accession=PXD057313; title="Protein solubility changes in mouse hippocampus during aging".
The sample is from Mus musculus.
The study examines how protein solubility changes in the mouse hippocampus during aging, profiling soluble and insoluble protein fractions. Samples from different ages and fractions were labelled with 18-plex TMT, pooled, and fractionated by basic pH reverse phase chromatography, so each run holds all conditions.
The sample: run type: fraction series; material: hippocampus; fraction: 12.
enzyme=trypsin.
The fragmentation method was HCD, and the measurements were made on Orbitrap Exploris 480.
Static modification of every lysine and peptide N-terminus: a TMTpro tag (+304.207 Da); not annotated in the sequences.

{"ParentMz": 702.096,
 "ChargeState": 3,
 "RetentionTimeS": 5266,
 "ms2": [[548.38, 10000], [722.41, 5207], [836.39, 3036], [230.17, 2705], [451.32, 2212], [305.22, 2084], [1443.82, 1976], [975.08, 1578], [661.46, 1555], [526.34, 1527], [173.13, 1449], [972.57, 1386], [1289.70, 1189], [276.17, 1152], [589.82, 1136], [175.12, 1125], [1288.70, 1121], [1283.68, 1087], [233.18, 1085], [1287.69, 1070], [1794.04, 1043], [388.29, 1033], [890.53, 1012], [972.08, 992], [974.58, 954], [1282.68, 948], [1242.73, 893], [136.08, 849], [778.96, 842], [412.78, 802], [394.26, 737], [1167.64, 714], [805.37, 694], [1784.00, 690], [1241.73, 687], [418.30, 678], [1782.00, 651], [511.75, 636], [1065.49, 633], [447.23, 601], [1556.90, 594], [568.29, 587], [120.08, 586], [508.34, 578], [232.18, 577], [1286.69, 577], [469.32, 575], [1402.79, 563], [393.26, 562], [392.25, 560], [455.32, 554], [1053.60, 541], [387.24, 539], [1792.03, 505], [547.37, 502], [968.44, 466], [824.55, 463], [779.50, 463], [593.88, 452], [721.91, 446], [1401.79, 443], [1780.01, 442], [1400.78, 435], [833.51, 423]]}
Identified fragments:
451.32	y1 +K
548.38	y2 +P
661.46	y3 +I
833.51	y5 +GD
890.53	y6 +G
1053.60	y7 +Y
1167.64	y8 +N
392.25	b1 +S
824.55	b2 +K
412.78	b2^2
469.32	b3^2 +I
526.34	b4^2 +N
1443.82	b8
722.41	b8^2
1556.90	b9 +I
778.96	b9^2
136.08	imm(Y)
305.22	cleaved tag
Possible identities:
#1 SKINYGGDIPK (confidence 99%)
PTMs: only the fixed ones; Chemical formula: C77[13C]21H161N17[15N]6O26; Backbone bonds with an ion: 9 of 10; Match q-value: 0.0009; Observed mass: 2103.266 Da